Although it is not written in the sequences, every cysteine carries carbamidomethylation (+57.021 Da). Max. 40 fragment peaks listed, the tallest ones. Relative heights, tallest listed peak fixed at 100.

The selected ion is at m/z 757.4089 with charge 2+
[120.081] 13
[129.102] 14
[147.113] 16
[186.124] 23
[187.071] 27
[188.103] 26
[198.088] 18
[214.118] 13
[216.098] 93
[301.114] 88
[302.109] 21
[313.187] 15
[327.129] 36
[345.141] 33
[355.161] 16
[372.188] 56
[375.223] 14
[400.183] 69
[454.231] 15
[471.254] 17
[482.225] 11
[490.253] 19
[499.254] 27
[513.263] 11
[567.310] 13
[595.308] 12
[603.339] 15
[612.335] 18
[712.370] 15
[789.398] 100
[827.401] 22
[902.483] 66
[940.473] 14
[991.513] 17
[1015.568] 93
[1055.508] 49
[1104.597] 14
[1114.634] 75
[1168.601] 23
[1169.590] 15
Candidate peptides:
  GENVVLIGELDVEK (99%)
Modifications: none
Explained intensity: 63%
Bond coverage: 10 of 13
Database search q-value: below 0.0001
Precursor neutral mass: 1512.803 Da
Residues whose order the peaks leave open: G1-E2, G8-E9, V12-E13
Fragment ions:
[120.081] 13 "unassigned"
[129.102] 14 "y1-H2O"
[147.113] 16 "y1"
[186.124] 23 "int NV-CO"
[187.071] 27 "b2"
[188.103] 26 "unassigned"
[198.088] 18 "unassigned"
[214.118] 13 "int NV"
[216.098] 93 "unassigned"
[301.114] 88 "b3"
[302.109] 21 "unassigned"
[313.187] 15 "int NVV"
[327.129] 36 "unassigned"
[345.141] 33 "unassigned"
[355.161] 16 "unassigned"
[372.188] 56 "a4"
[375.223] 14 "y3"
[400.183] 69 "b4"
[454.231] 15 "unassigned"
[471.254] 17 "a5"
[482.225] 11 "b5-NH3"
[490.253] 19 "y4"
[499.254] 27 "b5"
[513.263] 11 "unassigned"
[567.310] 13 "unassigned"
[595.308] 12 "b6-NH3"
[603.339] 15 "y5"
[612.335] 18 "b6"
[712.370] 15 "unassigned"
[789.398] 100 "y7"
[827.401] 22 "unassigned"
[902.483] 66 "y8"
[940.473] 14 "unassigned"
[991.513] 17 "unassigned"
[1015.568] 93 "y9"
[1055.508] 49 "unassigned"
[1104.597] 14 "unassigned"
[1114.634] 75 "y10"
[1168.601] 23 "unassigned"
[1169.590] 15 "unassigned"
Likely also present: NTEIDLDSLM[Oxidation]FAK, charge 2, m/z 756.86; its peaks: b2 216.098, b3 345.141, y6 712.370, y7 827.401, y9 1055.508

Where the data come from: The sample material stems from Arabidopsis thaliana. Enzyme used for proteolysis: trypsin. The fragmentation method was HCD, and the measurements were made on Q Exactive HF.